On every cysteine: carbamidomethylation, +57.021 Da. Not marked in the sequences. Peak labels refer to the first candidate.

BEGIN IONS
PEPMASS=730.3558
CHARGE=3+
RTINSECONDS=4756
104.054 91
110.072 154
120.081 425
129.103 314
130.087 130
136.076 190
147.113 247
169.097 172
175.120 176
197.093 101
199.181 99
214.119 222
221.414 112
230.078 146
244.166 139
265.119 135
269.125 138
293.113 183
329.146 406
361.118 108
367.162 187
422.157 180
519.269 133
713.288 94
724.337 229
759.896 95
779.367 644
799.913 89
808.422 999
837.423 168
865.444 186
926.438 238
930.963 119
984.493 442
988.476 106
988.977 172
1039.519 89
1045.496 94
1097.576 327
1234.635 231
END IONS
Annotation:
mz,ion
175.120,y1 +R
724.337,y6
837.423,y7 +I
984.493,y8 +F
1097.576,y9 +L
1234.635,y10 +H
759.896,y13^2 +GNL
808.422,y14^2 +P
865.444,y15^2 +N
930.963,y16^2 +M
988.476,y17^2 +D
1045.496,y18^2 +N
214.119,b2 +VN
329.146,b3 +D
799.913,y14-17^2
197.093,b2-17
230.078,int(ND)
269.125,int(NPG)
361.118,int(NDM)
519.269,int(PGNLH)
104.054,immonium M
110.072,immonium H
120.081,immonium F
136.076,immonium Y
988.977,y17^2+i
Proposed peptide: VNDMNPGNLHLFINAYNSR [0.99]
PTMs: none
Formula: C95H145N29O29S
Theoretical neutral mass: 2188.0484 Da
Error: -1.3 ppm
Backbone bonds with an ion: 12 of 18
Protein: Protein NDRG1 (NDRG1, Q92597)
Residues the ladder does not order: G7-L9, N14-S18

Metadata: Source species: Homo sapiens. Spectra were acquired by HCD fragmentation.